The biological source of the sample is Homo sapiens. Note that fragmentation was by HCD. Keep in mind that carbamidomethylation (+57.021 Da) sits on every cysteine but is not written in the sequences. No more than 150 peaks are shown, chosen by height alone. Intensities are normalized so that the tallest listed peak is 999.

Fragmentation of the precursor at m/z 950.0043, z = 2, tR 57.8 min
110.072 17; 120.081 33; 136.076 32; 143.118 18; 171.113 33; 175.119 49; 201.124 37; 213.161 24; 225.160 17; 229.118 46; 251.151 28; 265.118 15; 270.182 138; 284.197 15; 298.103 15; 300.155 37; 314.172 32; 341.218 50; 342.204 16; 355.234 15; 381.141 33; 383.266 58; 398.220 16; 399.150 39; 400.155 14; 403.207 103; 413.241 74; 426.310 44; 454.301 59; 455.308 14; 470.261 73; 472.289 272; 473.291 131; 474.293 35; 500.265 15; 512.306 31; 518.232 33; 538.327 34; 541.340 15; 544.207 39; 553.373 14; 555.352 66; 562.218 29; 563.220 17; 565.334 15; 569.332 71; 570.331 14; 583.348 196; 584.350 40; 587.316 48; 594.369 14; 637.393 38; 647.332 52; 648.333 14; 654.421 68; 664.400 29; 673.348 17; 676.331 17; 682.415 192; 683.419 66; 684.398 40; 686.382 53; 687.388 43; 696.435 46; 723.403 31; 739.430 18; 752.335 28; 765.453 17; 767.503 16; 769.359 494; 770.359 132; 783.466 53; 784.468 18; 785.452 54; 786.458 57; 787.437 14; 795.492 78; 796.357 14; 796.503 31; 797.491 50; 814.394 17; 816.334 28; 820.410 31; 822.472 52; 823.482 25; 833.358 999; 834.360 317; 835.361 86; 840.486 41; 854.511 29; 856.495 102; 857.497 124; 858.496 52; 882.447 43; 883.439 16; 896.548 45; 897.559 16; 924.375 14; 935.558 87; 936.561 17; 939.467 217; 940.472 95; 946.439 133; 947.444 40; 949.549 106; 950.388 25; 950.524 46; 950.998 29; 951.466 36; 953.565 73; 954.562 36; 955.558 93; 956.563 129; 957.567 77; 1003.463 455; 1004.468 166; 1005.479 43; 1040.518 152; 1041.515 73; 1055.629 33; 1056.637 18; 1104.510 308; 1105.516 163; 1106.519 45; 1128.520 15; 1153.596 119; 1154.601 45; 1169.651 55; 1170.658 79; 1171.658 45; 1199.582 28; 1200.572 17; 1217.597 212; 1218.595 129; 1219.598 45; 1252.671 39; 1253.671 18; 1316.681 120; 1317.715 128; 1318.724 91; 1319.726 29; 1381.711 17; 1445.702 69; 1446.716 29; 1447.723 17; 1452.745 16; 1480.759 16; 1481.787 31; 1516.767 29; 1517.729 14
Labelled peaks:
ion	m/z
a2	143.118
b2	171.113
y1	175.119
internal EV-CO	201.124
internal IV	213.161
internal EV	229.118
b3	270.182
internal VLA	284.197
internal AEV	300.155
internal LAE	314.172
internal EVL	342.204
b4	383.266
y3	403.207
internal VLAE	413.241
a5	426.310
b5	454.301
b5+i	455.308
y4	518.232
a6	555.352
b6-H2O	565.334
b6	583.348
b6+i	584.350
a7	654.421
b7-H2O	664.400
b7	682.415
b7+i	683.419
a8	767.503
y7-CH4SO	769.359
y7-CH4SO+i	770.359
b8	795.492
y7-NH3	816.334
y7	833.358
y7+i	834.360
y7+2i	835.361
y8-CH4SO	882.447
b9	896.548
b9+i	897.559
b10-H2O	935.558
b10-H2O+i	936.561
y9-CH4SO	939.467
y9-CH4SO+i	940.472
y8	946.439
y8+i	947.444
b10	953.565
b10+i	954.562
y9	1003.463
y9+i	1004.468
y9+2i	1005.479
y10-CH4SO	1040.518
y10-CH4SO+i	1041.515
y10	1104.510
y10+i	1105.516
y10+2i	1106.519
y11-CH4SO	1153.596
y11-CH4SO+i	1154.601
y11-H2O	1199.582
y11	1217.597
y11+i	1218.595
y11+2i	1219.598
y12-CH4SO	1252.671
y12-CH4SO+i	1253.671
y13-CH4SO	1381.711
y13	1445.702
y13+i	1446.716
y13+2i	1447.723
y14-CH4SO	1452.745
What it could be: {"GIVLAEVLTGIPAM[Oxidation]DNNR": 0.99}
Mods: oxidation on M14; Monoisotopic mass: 1897.9931 Da; Precursor mass error: +0.5 ppm; Share of listed intensity explained: 65%; From protein: Interleukin-1 receptor-associated kinase-like 2 (IRAK2, O43187); Location: 402-419; Protein's organism: Homo sapiens; Neutral mass: 1897.994 Da; Order not fixed by the main ion series: G1-I2, P12-M14